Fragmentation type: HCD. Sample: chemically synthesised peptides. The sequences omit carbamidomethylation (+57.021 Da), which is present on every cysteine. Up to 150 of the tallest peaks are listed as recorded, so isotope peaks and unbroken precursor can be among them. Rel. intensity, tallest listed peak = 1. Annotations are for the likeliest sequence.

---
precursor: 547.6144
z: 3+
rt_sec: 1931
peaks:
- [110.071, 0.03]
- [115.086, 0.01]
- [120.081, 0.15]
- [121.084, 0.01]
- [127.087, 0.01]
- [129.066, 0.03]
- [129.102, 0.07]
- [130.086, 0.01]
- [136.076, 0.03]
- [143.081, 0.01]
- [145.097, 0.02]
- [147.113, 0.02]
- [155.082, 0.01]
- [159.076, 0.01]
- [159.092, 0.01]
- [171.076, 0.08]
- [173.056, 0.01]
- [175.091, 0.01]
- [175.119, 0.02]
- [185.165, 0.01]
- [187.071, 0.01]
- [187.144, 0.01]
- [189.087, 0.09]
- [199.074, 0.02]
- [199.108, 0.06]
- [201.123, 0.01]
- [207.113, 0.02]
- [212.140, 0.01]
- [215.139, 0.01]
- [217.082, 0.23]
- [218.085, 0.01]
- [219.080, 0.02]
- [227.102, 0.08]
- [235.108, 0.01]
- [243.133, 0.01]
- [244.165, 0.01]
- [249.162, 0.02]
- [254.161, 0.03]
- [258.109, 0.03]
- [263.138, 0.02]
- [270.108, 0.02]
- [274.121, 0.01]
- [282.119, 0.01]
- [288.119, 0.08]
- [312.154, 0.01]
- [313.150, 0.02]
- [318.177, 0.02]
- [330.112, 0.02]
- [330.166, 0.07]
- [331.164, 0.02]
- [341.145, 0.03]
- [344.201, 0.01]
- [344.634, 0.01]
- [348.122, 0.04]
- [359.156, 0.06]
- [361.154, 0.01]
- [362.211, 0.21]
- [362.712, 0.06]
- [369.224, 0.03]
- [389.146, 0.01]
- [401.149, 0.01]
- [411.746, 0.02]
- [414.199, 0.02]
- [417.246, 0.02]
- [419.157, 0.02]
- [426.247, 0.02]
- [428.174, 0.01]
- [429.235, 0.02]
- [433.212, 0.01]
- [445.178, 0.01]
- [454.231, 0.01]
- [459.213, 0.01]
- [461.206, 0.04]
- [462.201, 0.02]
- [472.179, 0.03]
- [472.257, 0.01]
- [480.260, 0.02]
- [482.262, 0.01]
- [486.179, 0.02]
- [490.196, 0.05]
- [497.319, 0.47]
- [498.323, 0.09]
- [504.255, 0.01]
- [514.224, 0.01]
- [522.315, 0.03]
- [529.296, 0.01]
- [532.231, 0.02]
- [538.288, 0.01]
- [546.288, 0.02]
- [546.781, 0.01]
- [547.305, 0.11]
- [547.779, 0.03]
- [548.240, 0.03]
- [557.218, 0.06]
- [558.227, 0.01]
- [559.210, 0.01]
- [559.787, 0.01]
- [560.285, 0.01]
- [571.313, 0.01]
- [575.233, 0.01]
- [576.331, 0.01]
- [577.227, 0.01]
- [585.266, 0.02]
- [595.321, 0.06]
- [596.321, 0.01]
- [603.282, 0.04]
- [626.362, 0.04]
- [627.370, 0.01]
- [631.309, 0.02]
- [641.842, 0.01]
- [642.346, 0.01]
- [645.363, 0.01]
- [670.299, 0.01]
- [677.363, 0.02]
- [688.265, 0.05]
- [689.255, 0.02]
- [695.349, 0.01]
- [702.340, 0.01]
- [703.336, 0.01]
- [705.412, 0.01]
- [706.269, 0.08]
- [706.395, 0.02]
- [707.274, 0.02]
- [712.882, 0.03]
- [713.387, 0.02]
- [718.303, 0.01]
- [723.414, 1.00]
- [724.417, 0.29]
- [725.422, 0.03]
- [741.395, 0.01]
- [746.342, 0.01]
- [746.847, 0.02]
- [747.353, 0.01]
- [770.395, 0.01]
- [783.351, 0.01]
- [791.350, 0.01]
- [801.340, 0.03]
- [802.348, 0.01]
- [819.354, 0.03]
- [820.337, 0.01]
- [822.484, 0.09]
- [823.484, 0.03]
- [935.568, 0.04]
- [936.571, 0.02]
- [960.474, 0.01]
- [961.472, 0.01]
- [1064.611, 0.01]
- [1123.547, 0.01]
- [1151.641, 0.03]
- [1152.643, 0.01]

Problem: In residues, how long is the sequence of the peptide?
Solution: The peptide is 15 residues long.

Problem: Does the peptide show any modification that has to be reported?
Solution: No, there is none to report.

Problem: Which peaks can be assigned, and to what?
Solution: 147.113 y1 | 244.165 y2 | 497.319 y4 | 249.162 y4^2 | 626.362 y5 | 723.414 y6 | 362.211 y6^2 | 822.484 y7 | 411.746 y7^2 | 935.568 y8 | 1064.611 y9 | 1151.641 y10 | 641.842 y11^2 | 677.363 y12^2 | 712.882 y13^2 | 770.395 y14^2 | 217.082 b2 | 288.119 b3 | 359.156 b4 | 490.196 b5 | 577.227 b6 | 706.269 b7 | 819.354 b8 | 129.102 y1-18 | 130.086 y1-17 | 706.395 y6-17 | 199.074 b2-18 | 270.108 b3-18 | 341.145 b4-18 | 688.265 b7-18 | 801.340 b8-18 | 189.087 a2 | 331.164 a4 | 462.201 a5 | 115.086 int. AA-28 | 143.081 int. AA | 159.076 int. DA-28 | 187.071 int. DA | 199.108 int. PE-28 | 215.139 int. EL-28 | 219.080 int. MS | 227.102 int. PE | 243.133 int. EL | 254.161 int. PR | 258.109 int. DAA | 274.121 int. AAM | 312.154 int. SEL-18 | 330.112 int. MSE-18 | 330.166 int. SEL | 348.122 int. MSE | 361.154 int. AAMS | 389.146 int. DAAM | 419.157 int. AMSE | 429.235 int. SELV | 461.206 int. MSEL | 480.260 int. PEPR | 218.085 b2 13C | 362.712 y6^2 13C | 498.323 y4 13C | 627.370 y5 13C | 642.346 y11^2 13C | 707.274 b7 13C | 713.387 y13^2 13C | 724.417 y6 13C | 725.422 y6 13C2 | 802.348 b8-18 13C | 823.484 y7 13C | 936.571 y8 13C | 1152.643 y10 13C

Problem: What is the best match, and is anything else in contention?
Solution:
  TDAAMSELVPEPRPK (secure)